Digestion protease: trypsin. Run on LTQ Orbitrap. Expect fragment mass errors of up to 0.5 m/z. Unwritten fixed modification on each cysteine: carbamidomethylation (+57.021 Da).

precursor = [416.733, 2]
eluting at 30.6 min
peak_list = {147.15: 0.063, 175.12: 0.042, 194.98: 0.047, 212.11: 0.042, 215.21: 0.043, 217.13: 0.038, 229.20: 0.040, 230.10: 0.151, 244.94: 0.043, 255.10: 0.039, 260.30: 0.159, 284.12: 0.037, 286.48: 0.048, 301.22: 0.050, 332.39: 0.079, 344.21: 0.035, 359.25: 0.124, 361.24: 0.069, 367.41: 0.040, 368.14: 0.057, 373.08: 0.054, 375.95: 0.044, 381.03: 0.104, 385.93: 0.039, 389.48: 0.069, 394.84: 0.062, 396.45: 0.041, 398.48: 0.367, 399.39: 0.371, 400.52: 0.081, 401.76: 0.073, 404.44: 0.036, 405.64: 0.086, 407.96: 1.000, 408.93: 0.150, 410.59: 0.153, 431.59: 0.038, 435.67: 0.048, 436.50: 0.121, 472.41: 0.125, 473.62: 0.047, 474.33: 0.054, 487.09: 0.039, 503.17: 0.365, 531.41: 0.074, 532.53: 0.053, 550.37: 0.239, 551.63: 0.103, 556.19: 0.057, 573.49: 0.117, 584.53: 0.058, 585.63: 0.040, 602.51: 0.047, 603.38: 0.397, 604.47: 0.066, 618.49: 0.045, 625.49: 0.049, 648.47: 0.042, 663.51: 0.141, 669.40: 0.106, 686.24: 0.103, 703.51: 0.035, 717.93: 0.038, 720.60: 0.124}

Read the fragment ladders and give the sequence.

With a charge of 2+, the precursor at m/z 416.733 amounts to 831.451 Da as a neutral molecule.

The y-ion series, read from the C-terminus, with a start of 19.018 (water plus a proton):
y1 147.15: +128.13 = K/Q
y2 260.30: +113.15 = L/I
y3 359.25: +98.95 = V
y4 472.41: +113.16 = L/I
y5 603.38: +130.97 = M
From the last y ion up to MH+: 229.08 = a gap that may be D + N, or K/Q + T (this step gives no order)

We read the b series from the N-terminus, starting from a proton (1.007):
b2 230.10: +229.09 = a gap that may be D + N, or K/Q + T (this step gives no order)
b3 361.24: +131.14 = M
b4 474.33: +113.09 = L/I
b6 686.24: +211.91 = a gap that may be D + P, or L/I + V (this step gives no order)
The last b ion falls 128.21 short of MH+ minus water, which corresponds to K/Q

That gives [229.09]MLVL(K/Q); these steps do not settle the rest. Leu and Ile weigh the same, so both are written L.

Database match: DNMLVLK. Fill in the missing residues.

229.09: DN, 229.070 by calculation
Whole peptide: calculated 831.452 Da, measured 831.451.

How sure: 99%
Ions assigned:
- 147.15: y1
- 260.30: y2
- 359.25: y3
- 472.41: y4
- 603.38: y5
- 230.10: b2
- 361.24: b3
- 474.33: b4
- 686.24: b6
- 212.11: b2-H2O
- 556.19: b5-NH3
- 669.40: b6-NH3
- 407.96: parent-H2O++
- 604.47: y5 isotope